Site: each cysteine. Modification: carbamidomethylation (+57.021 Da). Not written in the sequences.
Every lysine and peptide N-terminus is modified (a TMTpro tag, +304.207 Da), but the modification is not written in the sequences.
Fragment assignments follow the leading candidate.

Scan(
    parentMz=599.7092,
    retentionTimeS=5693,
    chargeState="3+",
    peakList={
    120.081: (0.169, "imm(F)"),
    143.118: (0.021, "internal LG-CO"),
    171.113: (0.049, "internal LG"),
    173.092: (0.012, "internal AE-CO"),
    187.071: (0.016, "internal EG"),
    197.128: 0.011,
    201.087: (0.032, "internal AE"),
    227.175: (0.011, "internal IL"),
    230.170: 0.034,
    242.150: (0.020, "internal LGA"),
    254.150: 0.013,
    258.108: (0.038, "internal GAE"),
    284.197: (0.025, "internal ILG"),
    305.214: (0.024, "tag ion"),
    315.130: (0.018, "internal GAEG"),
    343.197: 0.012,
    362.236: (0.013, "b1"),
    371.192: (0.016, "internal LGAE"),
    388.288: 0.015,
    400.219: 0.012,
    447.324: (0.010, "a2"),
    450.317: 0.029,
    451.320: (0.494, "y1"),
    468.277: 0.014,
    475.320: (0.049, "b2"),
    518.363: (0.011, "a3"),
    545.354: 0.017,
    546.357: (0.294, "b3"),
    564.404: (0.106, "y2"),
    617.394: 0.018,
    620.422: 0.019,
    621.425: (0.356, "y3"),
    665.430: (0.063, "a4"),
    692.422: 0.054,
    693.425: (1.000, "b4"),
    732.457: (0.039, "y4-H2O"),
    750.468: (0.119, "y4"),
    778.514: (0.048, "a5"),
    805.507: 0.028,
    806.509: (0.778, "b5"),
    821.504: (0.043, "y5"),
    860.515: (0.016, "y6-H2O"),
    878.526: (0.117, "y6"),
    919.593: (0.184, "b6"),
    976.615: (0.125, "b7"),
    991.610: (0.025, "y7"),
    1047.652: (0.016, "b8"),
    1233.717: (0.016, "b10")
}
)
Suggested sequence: GLAFILGAEGIK
How sure: very high, 99%
Modifications: only the fixed ones; Theoretical neutral mass: 1796.1057 Da; Mass error: +0.0 ppm; Intensity explained: 94%; Measured neutral mass: 1796.106 Da; Order not shown by the fragments: none

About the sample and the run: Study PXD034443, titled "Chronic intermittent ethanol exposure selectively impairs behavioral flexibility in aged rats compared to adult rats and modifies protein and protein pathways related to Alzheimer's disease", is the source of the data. This one is from Rattus norvegicus. Sample conditions: material: hippocampus; time: young adult (8 weeks old at start); tmt mix: ethanol gavage and water gavage rats; fraction: 21. The peptides come from proteins digested with trypsin. Spectra from Q Exactive HF.